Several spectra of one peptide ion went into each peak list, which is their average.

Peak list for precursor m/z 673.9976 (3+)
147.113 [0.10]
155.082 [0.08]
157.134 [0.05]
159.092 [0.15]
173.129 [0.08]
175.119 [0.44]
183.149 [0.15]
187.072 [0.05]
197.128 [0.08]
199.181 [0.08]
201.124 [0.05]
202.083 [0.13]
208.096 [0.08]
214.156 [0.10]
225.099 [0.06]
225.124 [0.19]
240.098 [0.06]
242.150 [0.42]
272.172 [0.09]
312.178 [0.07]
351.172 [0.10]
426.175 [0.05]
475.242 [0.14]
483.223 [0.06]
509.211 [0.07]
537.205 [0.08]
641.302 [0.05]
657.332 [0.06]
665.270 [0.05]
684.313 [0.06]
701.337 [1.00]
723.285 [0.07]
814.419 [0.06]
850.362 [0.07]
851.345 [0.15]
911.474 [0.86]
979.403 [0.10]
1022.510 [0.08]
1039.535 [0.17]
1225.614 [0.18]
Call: IQQNSSHWQPLPEYHR
Estimated probability: 0.65
Alternative assignments: LQQNSSHWQPLPEYHR (0.35)
Peaks accounted for, taking the likeliest candidate: 159.092 is imm. W, 175.119 is y_1, 202.083 is internal NS, 214.156 is a_2, 225.099 is internal SH, 225.124 is b_2-NH3, 242.150 is b_2, 312.178 is y_2, 351.172 is y_5 2+, 426.175 is internal NSSH, 475.242 is y_3, 684.313 is y_5-NH3, 701.337 is y_5, 814.419 is y_6, 911.474 is y_7, 1022.510 is y_8-NH3, 1039.535 is y_8, 1225.614 is y_9

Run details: The sample comes from Escherichia coli. Precursors were fragmented using HCD.